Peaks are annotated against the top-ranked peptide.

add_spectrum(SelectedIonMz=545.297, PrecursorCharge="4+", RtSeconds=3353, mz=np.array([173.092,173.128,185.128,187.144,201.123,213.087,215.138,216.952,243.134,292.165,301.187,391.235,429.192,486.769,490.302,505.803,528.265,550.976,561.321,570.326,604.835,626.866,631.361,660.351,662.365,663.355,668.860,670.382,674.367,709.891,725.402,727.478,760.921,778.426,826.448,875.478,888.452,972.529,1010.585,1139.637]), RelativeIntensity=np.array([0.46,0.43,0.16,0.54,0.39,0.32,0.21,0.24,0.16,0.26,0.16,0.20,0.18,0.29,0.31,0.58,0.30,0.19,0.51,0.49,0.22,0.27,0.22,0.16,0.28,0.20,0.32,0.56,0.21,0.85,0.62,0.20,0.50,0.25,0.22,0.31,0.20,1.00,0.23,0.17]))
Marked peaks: 301.187 [y3]; 505.803 [y10++]; 528.265 [b5]; 550.976 [y16+++]; 561.321 [y11-H2O++]; 570.326 [y11++]; 626.866 [y12++]; 670.382 [y13++]; 727.478 [y7]; 1010.585 [y10]; 1139.637 [y11]
Candidates:
- VDIEAPDVSIEGPEGKLKGPK | good, 90%
PTMs: none | Formula: C96H160N24O33 | Matched intensity: 27% | Bond coverage: 7 of 20 | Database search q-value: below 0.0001 | Source protein: AHNAK nucleoprotein (Ahnak, E9Q616) | Taxon: Mus musculus | Order not fixed by the main ion series: V1-A5, P6-V8, G12-E14, G15-K18, G19-K21

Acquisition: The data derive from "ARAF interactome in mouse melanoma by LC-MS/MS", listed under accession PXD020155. Organism: Mus musculus. The sample: strain: NRAS-mutated mouse melanoma cells; material: cultured melanoma cells; medium: HAM F-12 with 10% fetal bovine serum; extract: anti-ARAF immunoprecipitation, on-bead tryptic digest. Digested with trypsin. MS2 spectra: HCD, acquired on Q Exactive HF-X.